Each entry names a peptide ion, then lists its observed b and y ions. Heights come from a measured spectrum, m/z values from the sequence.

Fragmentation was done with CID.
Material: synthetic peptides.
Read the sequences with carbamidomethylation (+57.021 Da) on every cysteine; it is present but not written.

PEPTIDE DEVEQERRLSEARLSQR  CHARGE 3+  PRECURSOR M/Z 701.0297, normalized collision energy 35
245.077 Th, 17 b2
365.720 Th, 94 y6^2
390.210 Th, 11 y3
473.757 Th, 6 y8^2
503.294 Th, 28 y4
521.749 Th, 28 b8^2
530.299 Th, 39 y9^2
578.291 Th, 17 b9^2
601.246 Th, 11 b5
608.349 Th, 39 y10^2
621.807 Th, 11 b10^2
659.395 Th, 6 y5
686.400 Th, 50 y11^2
730.289 Th, 39 b6
799.898 Th, 17 b13^2
886.390 Th, 22 b7
899.956 Th, 6 b15^2
929.006 Th, 6 y15^2
946.506 Th, 22 y8
963.985 Th, 100 b16^2
1371.650 Th, 11 b11

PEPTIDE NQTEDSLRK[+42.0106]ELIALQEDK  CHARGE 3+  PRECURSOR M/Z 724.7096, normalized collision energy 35
243.109 Th, 6 b2
260.124 Th, 2 y4^2
262.140 Th, 2 y2
316.666 Th, 1 y5^2
344.156 Th, 5 b3
391.182 Th, 9 y3
408.727 Th, 3 y7^2
465.269 Th, 3 y8^2
473.199 Th, 3 b4
519.241 Th, 22 y4
529.790 Th, 3 y9^2
557.778 Th, 8 b9^2
588.226 Th, 6 b5
614.843 Th, 9 y10^2
622.299 Th, 67 b10^2
632.325 Th, 50 y5
675.258 Th, 17 b6
678.841 Th, 88 b11^2
692.893 Th, 22 y11^2
703.362 Th, 100 y6
735.383 Th, 23 b12^2
749.435 Th, 8 y12^2
770.902 Th, 58 b13^2
788.342 Th, 2 b7
792.951 Th, 8 y13^2
816.446 Th, 59 y7
827.444 Th, 26 b14^2
850.465 Th, 15 y14^2
891.473 Th, 20 b15^2
914.986 Th, 27 y15^2
929.530 Th, 18 y8
944.443 Th, 9 b8
955.995 Th, 25 b16^2
965.510 Th, 43 y16^2
1013.508 Th, 17 b17^2
1029.539 Th, 2 y17^2
1058.573 Th, 5 y9
1114.549 Th, 3 b9
1228.678 Th, 1 y10
1243.591 Th, 3 b10
1356.675 Th, 2 b11

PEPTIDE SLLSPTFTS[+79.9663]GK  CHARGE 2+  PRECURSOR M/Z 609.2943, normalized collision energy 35
201.123 Th, 37 b2
204.134 Th, 1 y2
310.128 Th, 2 y5^2
314.207 Th, 30 b3
360.652 Th, 3 y6^2
371.133 Th, 13 y3
401.239 Th, 35 b4
409.178 Th, 14 y7^2
452.694 Th, 4 y8^2
472.180 Th, 8 y4
498.292 Th, 3 b5
509.236 Th, 42 y9^2
565.778 Th, 18 y10^2
619.249 Th, 2 y5
720.296 Th, 8 y6
746.408 Th, 12 b7
817.349 Th, 99 y7
847.456 Th, 4 b8
904.381 Th, 100 y8
1014.454 Th, 2 b9
1017.465 Th, 61 y9
1071.476 Th, 1 b10

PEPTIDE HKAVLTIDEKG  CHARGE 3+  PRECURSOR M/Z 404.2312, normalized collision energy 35
169.103 Th, 1 b3^2
204.134 Th, 10 y2
218.637 Th, 2 b4^2
266.161 Th, 6 b2
275.179 Th, 35 b5^2
281.148 Th, 17 y5^2
325.703 Th, 18 b6^2
331.671 Th, 26 y6^2
333.177 Th, 52 y3
337.198 Th, 5 b3
382.245 Th, 23 b7^2
388.213 Th, 7 y7^2
436.267 Th, 11 b4
437.748 Th, 2 y8^2
439.758 Th, 77 b8^2
448.204 Th, 100 y4
504.280 Th, 9 b9^2
537.314 Th, 5 y10^2
549.351 Th, 29 b5
561.288 Th, 62 y5
568.327 Th, 4 b10^2
650.398 Th, 16 b6
662.336 Th, 44 y6
775.420 Th, 1 y7

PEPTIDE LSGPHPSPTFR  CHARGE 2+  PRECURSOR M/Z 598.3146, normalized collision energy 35
175.119 Th, 1 y1
352.690 Th, 1 y6^2
421.219 Th, 14 y7^2
469.746 Th, 8 y8^2
492.257 Th, 29 b5
498.257 Th, 33 y9^2
520.288 Th, 8 y4
541.773 Th, 25 y10^2
589.309 Th, 98 b6
607.320 Th, 5 y5
676.341 Th, 4 b7
704.373 Th, 100 y6
841.432 Th, 7 y7
874.442 Th, 2 b9
938.484 Th, 2 y8
995.506 Th, 2 y9
1021.510 Th, 5 b10

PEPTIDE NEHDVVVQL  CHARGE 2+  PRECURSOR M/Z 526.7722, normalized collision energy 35
244.093 Th, 1 b2
260.160 Th, 19 y2
298.127 Th, 2 b5^2
359.229 Th, 14 y3
397.196 Th, 18 b7^2
458.297 Th, 5 y4
461.225 Th, 100 b8^2
595.247 Th, 10 b5
694.315 Th, 40 b6
793.384 Th, 57 b7
921.442 Th, 9 b8

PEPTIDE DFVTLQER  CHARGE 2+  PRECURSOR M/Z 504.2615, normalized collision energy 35
175.119 Th, 4 y1
263.103 Th, 50 b2
304.162 Th, 9 y2
362.171 Th, 35 b3
373.214 Th, 11 y6^2
432.220 Th, 24 y3
446.748 Th, 2 y7^2
463.219 Th, 13 b4
545.304 Th, 21 y4
576.303 Th, 8 b5
646.352 Th, 100 y5
704.361 Th, 5 b6
745.420 Th, 58 y6
833.404 Th, 3 b7